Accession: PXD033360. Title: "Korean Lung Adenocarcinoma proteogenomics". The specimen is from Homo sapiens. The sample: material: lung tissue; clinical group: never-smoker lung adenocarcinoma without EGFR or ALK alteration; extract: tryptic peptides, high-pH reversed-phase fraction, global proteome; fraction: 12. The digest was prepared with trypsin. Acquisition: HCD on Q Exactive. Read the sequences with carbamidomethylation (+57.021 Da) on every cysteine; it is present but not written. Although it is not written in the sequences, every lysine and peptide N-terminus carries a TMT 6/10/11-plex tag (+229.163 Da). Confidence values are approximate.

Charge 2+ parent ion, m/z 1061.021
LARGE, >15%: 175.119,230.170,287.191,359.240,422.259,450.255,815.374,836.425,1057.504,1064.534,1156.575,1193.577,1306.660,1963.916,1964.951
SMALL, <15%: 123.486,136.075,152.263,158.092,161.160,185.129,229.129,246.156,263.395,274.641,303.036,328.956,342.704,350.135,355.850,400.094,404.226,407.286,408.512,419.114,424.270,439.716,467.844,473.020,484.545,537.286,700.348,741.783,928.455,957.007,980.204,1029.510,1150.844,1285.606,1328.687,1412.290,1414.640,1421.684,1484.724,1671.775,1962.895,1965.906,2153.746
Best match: GYSYDLEVEQAYDLAR
Confidence: 0.99
Calculated monoisotopic mass: 2120.0265 Da; Share of listed intensity explained: 74%; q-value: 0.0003; Protein match: Proteasome subunit beta type-5 (PSMB5, P28074); Position in protein: 201-216; Taxon: Homo sapiens; Measured neutral mass: 2120.027 Da; Order not shown by the fragments: Q10-A11, Y12-D13
Labelled peaks: 359.240 = y3, 815.374 = b5, 1057.504 = b7, 1306.660 = y11, 175.119 = y1, 230.170 = intact tag, 422.259 = a2, 1064.534 = y9, 287.191 = b1, 450.255 = b2, 836.425 = y7, 1156.575 = b8, 1193.577 = y10, 1029.510 = a7, 136.075 = Y immonium, 537.286 = b3, 1285.606 = b9, 1421.684 = y12, 1671.775 = y14, 928.455 = b6, 700.348 = b4, 158.092 = y1-NH3, 1484.724 = b11, 350.135 = internal-AYD, 229.129 = y2-NH3, 246.156 = y2, 185.129 = internal-LA